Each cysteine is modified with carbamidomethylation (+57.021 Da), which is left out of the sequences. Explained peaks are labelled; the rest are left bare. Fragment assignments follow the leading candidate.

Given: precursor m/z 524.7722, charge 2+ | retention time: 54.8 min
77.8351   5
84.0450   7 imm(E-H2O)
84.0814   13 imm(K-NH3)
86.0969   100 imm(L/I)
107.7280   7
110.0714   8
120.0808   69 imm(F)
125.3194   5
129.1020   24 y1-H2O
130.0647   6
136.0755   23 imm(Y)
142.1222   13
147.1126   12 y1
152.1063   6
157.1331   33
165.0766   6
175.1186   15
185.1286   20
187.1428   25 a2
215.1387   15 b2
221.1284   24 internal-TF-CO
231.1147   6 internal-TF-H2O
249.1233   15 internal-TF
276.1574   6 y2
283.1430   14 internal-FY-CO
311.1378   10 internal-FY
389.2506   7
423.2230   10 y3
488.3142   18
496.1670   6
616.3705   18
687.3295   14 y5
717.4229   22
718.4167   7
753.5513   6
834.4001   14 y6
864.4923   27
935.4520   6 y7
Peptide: LTFYTFEK
Estimated probability: 99%
Mods: none
Molecular formula: C52H73N9O14
Theoretical neutral mass: 1047.5277 Da
Precursor mass error: +2.0 ppm
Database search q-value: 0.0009
Source protein: Probable acetate kinase (ASPBRDRAFT_51827, A0A1L9UX41)
Location: 18-25
Species: Aspergillus brasiliensis
Measured neutral mass: 1047.530 Da

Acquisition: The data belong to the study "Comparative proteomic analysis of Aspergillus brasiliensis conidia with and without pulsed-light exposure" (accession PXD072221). The sample is from Aspergillus brasiliensis CBS 101740. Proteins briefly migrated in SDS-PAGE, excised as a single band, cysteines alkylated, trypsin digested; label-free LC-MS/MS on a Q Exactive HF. Sample details: strain: CBS 101740; material: conidia; treatment: pulsed light; dose: 1.24 J/cm2. The enzyme used for digestion was trypsin. Tandem mass spectra were obtained on Q Exactive HF.